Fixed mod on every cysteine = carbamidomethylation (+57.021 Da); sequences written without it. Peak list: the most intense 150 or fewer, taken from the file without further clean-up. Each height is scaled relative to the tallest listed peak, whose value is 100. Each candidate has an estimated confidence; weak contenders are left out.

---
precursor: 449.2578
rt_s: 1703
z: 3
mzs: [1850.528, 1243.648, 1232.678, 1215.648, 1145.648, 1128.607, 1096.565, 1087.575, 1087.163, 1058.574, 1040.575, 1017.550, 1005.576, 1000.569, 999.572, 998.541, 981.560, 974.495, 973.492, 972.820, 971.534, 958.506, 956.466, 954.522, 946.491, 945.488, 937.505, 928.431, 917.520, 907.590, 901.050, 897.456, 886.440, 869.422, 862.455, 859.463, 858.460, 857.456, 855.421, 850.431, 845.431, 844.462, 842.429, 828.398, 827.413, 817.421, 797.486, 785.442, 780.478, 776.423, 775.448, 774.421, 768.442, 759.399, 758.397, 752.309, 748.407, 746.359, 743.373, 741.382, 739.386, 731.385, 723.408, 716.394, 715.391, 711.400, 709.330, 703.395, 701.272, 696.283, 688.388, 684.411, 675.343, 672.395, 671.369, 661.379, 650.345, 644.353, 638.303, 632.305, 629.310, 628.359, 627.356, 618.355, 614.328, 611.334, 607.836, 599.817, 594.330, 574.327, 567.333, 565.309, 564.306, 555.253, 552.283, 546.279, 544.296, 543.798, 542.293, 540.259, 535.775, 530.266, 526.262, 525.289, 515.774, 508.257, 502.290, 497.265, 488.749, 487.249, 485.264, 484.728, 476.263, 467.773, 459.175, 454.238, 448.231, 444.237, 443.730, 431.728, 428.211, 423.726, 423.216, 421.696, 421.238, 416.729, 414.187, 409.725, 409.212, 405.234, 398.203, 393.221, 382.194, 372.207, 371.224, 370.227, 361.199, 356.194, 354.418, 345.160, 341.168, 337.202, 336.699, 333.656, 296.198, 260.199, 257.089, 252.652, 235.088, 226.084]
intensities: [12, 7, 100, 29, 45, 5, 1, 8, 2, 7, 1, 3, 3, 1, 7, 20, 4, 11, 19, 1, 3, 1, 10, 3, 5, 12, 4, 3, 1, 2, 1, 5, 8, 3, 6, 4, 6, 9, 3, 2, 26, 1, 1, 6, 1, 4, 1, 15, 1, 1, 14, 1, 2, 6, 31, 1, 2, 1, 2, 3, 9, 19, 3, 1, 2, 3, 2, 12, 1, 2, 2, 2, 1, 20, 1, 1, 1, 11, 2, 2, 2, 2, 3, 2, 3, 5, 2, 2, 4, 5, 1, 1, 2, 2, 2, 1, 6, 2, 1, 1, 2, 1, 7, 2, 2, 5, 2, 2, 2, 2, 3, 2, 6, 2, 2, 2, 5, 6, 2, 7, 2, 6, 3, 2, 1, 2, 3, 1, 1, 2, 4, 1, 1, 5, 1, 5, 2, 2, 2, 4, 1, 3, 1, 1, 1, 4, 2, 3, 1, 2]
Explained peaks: y2 = 260.199 | y4 = 502.290 | y6 = 688.388 | y7 = 785.442 | y10 = 1145.648 | y11 = 1232.678 | b8 = 844.462 | b9 = 958.506 | b10^2 = 543.798 | y3-NH3 = 371.224 | y4-NH3 = 485.264 | y6-NH3 = 671.369 | y7-NH3 = 768.442 | y9-NH3 = 981.560 | y10-NH3 = 1128.607 | y11-NH3 = 1215.648 | y11-H2O^2 = 607.836 | b5-NH3 = 544.296 | internal NQL = 356.194 | internal FGR = 361.199 | internal PSVN = 398.203 | internal SFGR = 448.231 | internal PSVNQ = 526.262
Best match: LSFGRPSVNQLK
Match probability: 0.75
Next best: none of these (0.25)
Precursor neutral mass: 1344.752 Da

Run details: The origin of the sample is Flavobacterium johnsoniae. Digestion was done with trypsin. The measurements were made on timsTOF Pro.